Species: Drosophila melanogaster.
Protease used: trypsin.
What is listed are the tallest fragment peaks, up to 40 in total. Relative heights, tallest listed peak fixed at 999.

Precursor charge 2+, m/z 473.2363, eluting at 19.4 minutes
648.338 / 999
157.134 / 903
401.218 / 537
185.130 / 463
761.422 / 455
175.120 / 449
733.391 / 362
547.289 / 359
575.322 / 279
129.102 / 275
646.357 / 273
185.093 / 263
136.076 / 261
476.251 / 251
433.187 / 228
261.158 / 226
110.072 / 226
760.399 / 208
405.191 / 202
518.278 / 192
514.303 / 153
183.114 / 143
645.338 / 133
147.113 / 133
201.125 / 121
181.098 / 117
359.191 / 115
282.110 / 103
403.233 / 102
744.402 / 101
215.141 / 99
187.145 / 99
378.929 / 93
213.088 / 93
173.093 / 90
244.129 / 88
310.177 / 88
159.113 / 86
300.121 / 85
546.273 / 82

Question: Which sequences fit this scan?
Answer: DPSATALDR, 0.99

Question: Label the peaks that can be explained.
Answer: 175.12 y1; 733.39 y7; 575.32 y5; 646.36 y6; 185.09 a2; 282.11 b3-H2O; 403.23 y3; 213.09 b2; 244.13 int ATA; 300.12 b3